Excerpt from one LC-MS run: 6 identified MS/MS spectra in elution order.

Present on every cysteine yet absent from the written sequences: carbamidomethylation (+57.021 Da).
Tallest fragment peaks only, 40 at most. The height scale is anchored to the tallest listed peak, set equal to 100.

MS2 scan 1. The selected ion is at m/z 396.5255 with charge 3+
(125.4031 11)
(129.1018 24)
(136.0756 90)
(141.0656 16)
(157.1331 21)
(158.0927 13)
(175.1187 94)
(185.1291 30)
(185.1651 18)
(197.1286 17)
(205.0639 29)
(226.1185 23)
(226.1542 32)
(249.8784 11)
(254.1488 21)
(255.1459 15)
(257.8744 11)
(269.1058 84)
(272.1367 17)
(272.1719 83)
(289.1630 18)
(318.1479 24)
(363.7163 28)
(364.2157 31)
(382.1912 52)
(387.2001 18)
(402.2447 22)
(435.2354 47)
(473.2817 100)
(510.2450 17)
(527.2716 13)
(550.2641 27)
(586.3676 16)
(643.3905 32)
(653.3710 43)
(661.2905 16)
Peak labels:
175.1187  y(1)
272.1719  y(2)
435.2354  y(3)
550.2641  y(4)
269.1058  b(2)
382.1912  b(3)
510.2450  b(5)
158.0927  y(1)-NH3
255.1459  y(2)-NH3
661.2905  y(5)-NH3
157.1331  IA-CO internal
185.1291  IA internal
136.0756  imm. Y
Call: MHIAGQDYPR (high)
Modified residues: none
Protein's organism: Cupriavidus metallidurans
Probable co-eluting peptide: M[Oxidation]GIALNR (2+, m/z 395.72): b(2) 205.0639, y(2) 289.1630, b(3) 318.1479, y(3) 402.2447, y(4) 473.2817, y(5) 586.3676, y(6) 643.3905

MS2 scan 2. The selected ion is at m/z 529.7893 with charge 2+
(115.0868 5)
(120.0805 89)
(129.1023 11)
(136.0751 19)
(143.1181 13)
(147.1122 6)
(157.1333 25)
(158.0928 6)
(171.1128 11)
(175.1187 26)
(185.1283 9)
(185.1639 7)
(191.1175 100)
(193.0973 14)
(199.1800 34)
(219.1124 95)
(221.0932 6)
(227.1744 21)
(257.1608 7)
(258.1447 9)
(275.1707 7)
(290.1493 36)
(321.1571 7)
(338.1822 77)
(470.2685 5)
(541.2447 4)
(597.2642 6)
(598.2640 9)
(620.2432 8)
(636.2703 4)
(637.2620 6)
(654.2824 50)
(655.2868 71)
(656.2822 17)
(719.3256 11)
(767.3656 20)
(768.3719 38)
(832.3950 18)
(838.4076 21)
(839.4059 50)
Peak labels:
147.1122  y(1)
275.1707  y(2)
620.2432  y(5)
719.3256  y(6)
832.3950  y(7)
227.1744  b(2)
129.1023  y(1)-H2O
257.1608  y(2)-H2O
258.1447  y(2)-NH3
199.1800  a(2)
Call: ILLVDDDQK (fairly high)
Modified residues: none
Protein's organism: Cupriavidus metallidurans
Probable co-eluting peptide: AFALGGSDYR (2+, m/z 528.76): y(1) 175.1187, b(2) 219.1124, b(3) 290.1493, y(2) 338.1822, y(5) 597.2642, y(6) 654.2824, y(7) 767.3656, y(8) 838.4076

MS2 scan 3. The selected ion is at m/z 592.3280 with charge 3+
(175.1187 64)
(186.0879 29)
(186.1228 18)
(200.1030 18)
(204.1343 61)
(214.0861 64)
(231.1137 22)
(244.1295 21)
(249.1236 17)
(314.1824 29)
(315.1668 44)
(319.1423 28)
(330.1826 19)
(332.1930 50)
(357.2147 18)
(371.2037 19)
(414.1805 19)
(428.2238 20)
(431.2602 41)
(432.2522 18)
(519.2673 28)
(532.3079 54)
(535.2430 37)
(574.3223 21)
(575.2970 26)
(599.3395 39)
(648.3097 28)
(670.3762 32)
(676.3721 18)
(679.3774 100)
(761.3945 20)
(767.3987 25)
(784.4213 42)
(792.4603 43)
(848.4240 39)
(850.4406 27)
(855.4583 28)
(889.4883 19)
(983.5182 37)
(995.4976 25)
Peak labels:
204.1343  y(2)
332.1930  y(3)
431.2602  y(4)
532.3079  y(5)
679.3774  y(6)
792.4603  y(7)
244.1295  b(2)
357.2147  b(3)
599.3395  b(5)
670.3762  b(6)
784.4213  b(7)
855.4583  b(8)
983.5182  b(9)
186.1228  y(2)-H2O
314.1824  y(3)-H2O
315.1668  y(3)-NH3
767.3987  b(7)-NH3
186.0879  AN internal
200.1030  AQ internal
231.1137  FT-H2O internal
249.1236  FT internal
Call: KDLLEANAQIFTVQGK (high)
Modified residues: none
Protein's organism: Cupriavidus metallidurans

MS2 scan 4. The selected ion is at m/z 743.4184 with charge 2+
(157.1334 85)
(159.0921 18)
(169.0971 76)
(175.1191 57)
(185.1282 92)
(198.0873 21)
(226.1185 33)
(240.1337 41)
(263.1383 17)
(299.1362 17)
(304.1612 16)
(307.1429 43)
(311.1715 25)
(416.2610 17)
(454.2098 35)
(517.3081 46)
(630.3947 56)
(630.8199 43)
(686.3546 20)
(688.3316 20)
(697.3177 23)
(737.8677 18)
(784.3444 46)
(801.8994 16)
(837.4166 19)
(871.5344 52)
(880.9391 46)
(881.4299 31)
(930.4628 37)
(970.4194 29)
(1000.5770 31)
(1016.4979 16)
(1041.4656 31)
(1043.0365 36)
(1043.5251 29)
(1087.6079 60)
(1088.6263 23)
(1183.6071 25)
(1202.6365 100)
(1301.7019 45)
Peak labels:
175.1191  y(1)
416.2610  y(3)
517.3081  y(4)
630.3947  y(5)
871.5344  y(7)
1000.5770  y(8)
1087.6079  y(9)
1202.6365  y(10)
1301.7019  y(11)
185.1282  b(2)
157.1334  a(2)
Call: ALVDSEQIITQLR (high)
Modified residues: none
Protein's organism: Cupriavidus metallidurans
Probable co-eluting peptide: GSATEAWSGWFCK (2+, m/z 743.82): y(2) 307.1429, y(3) 454.2098, y(6) 784.3444, y(7) 970.4194, y(8) 1041.4656

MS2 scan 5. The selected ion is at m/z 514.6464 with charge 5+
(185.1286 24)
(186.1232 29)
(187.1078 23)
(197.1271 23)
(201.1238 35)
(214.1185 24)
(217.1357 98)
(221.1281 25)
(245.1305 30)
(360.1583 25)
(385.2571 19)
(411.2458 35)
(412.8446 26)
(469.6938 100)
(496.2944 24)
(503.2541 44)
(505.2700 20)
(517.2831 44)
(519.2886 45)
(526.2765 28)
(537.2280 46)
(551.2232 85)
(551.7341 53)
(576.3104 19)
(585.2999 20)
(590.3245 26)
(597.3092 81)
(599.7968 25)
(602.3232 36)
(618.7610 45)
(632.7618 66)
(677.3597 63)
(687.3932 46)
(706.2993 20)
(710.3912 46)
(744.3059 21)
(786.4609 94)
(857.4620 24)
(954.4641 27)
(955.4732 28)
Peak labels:
411.2458  y(3)
526.2765  y(4)
597.3092  y(5)
710.3912  y(6)
857.4620  y(7)
744.3059  b(6)
469.6938  b(8)++
551.2232  b(9)++
632.7618  b(10)++
706.2993  b(11)++
Call: RHDGYDHGYYFISTFIADHVR (high)
Modified residues: none
Protein's organism: Cupriavidus metallidurans

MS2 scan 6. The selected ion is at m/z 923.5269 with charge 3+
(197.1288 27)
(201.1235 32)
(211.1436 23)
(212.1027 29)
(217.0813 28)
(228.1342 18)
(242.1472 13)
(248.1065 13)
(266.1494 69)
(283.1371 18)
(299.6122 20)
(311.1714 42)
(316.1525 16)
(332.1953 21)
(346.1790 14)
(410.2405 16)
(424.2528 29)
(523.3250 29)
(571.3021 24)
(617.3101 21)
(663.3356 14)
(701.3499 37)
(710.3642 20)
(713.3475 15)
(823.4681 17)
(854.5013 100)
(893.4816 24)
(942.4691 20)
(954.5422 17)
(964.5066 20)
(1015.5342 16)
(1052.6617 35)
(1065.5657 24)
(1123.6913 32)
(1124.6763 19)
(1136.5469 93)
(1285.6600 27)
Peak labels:
332.1953  y(3)
854.5013  y(8)
1052.6617  y(10)
1123.6913  y(11)
201.1235  b(2)
1136.5469  b(10)
617.3101  b(11)++
710.3642  b(13)++
346.1790  b(3)-H2O
701.3499  b(13)-H2O++
311.1714  VPN internal
410.2405  VVPN internal
523.3250  PNVLV internal
Call: LSYDPVKDFAPVSLLAVVPNVLVANK (fairly high)
Modified residues: none
Protein's organism: Cupriavidus metallidurans

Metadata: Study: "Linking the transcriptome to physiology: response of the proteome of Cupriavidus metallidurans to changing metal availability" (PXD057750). The material is from Cupriavidus metallidurans CH34. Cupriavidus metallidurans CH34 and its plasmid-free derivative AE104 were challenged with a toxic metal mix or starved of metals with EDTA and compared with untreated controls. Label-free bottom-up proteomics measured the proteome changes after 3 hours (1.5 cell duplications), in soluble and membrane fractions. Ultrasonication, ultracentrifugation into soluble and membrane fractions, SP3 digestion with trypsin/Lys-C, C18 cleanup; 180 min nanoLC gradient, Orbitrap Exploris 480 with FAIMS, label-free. Experimental condition: medium: Tris-buffered mineral salt medium with sodium gluconate. Digest: trypsin. Acquired on Orbitrap Exploris 480 with HCD.